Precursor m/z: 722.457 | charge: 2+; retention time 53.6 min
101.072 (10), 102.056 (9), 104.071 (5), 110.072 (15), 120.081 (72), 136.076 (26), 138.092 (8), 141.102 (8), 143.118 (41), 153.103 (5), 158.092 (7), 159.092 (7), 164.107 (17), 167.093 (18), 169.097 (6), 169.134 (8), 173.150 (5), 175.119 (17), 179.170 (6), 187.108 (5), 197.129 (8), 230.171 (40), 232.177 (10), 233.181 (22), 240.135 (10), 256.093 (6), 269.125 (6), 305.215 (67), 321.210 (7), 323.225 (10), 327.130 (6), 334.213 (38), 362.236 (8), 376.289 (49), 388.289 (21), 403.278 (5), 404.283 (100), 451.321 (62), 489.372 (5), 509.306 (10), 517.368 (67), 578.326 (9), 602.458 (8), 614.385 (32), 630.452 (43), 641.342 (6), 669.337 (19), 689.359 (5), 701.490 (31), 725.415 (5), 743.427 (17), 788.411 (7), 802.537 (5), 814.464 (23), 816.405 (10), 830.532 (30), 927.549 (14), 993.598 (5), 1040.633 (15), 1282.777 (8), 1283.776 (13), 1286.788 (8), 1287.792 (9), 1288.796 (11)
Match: (tmtpro)-VLLAEYK(tmtpro) (0.99)
Molecular formula: C56[13C]14H116N10[15N]4O17; Taxon: Homo sapiens
Explained peaks: 404.283 is b1 | 517.368 is b2 | 305.215 is intact tag | 451.321 is y1 | 376.289 is a1 | 630.452 is b3 | 614.385 is y2 | 701.490 is b4 | 830.532 is b5 | 136.076 is Imm-Y | 814.464 is y4 | 743.427 is y3 | 1040.633 is y6 | 927.549 is y5 | 102.056 is Imm-E | 602.458 is a3 | 489.372 is a2 | 993.598 is b6 | 802.537 is a5 | 725.415 is y3-H2O

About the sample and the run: Species sampled: Homo sapiens. Conditions of this sample: strain: HEK293; material: cells; fraction: 18. Digestion of the proteins employed trypsin. The instrument in this experiment was Q Exactive; ions were fragmented by HCD.